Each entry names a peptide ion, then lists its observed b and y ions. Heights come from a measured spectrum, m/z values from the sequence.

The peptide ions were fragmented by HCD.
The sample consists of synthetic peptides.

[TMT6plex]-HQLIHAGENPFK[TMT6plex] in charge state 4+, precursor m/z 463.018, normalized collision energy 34
858.51 [2] b5
721.46 [11] b4
620.40 [4] y3
615.33 [31] b9++
608.37 [7] b3
558.31 [12] b8++
523.34 [27] y2
495.29 [5] b2
493.79 [7] b7++
465.28 [11] b6++
429.76 [24] b5++
410.56 [5] b9+++
376.28 [100] y1
372.54 [4] b8+++
367.23 [7] b1
361.23 [3] b4++
329.53 [3] b7+++
310.70 [28] y3++
304.69 [7] b3++
286.84 [2] b5+++
248.15 [6] b2++
184.12 [1] b1++

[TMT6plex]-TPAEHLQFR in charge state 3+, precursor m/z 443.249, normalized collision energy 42
900.47 [2] y7
829.43 [2] y6
765.41 [1] b5
700.39 [7] y5
628.35 [37] b4
563.33 [35] y4
499.31 [37] b3
450.25 [29] y3
428.27 [3] b2
383.21 [9] b5++
350.70 [7] y5++
331.22 [100] b1
322.19 [15] y2
175.12 [35] y1

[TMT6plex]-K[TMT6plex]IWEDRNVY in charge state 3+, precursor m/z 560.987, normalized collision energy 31
1094.53 [31] y8
981.44 [40] y7
795.36 [18] y6
666.32 [31] y5
565.83 [100] b5++
551.29 [59] y4
508.32 [42] b4++
443.80 [24] b3++
350.76 [32] b2++
294.22 [30] b1++
182.08 [31] y1

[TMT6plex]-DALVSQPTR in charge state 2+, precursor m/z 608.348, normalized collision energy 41
871.50 [57] y8
843.48 [20] b6
800.46 [12] y7
715.42 [34] b5
687.38 [16] y6
628.39 [56] b4
588.31 [17] y5
529.32 [100] b3
416.23 [54] b2
373.22 [25] y3
345.20 [51] b1
344.19 [3] y6++
276.17 [2] y2
175.12 [69] y1

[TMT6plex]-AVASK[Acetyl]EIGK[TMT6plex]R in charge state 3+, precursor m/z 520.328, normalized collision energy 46
1159.70 [13] y8
1088.66 [12] y7
857.49 [22] b6
831.52 [5] y5
728.45 [21] b5
692.93 [6] b9++
629.89 [19] y9++
589.40 [6] y3
580.35 [20] y8++
558.34 [29] b4
544.83 [7] y7++
471.31 [47] b3
400.28 [56] b2
351.74 [34] y4++
301.21 [60] b1
175.12 [100] y1

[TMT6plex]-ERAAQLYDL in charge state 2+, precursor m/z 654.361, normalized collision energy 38
1176.62 [3] b8
1061.59 [3] b7
949.51 [2] y8
898.53 [13] b6
785.45 [16] b5
657.39 [6] b4
588.81 [100] b8++
586.35 [2] b3
531.30 [25] b7++
515.31 [3] b2
449.77 [38] b6++
410.19 [4] y3
393.23 [45] b5++
359.21 [4] b1
329.20 [6] b4++
247.13 [16] y2
132.10 [7] y1

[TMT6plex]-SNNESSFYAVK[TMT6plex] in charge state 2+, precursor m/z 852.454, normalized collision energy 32
1387.71 [8] y10
1328.63 [37] b10
1273.66 [9] y9
1229.56 [33] b9
1158.53 [30] b8
1030.58 [24] y7
995.46 [24] b7
943.55 [15] y6
856.51 [11] y5
848.39 [16] b6
761.36 [14] b5
709.44 [14] y4
674.33 [27] b4
546.38 [34] y3
545.29 [10] b3
475.34 [35] y2
431.25 [15] b2
376.28 [100] y1
317.20 [15] b1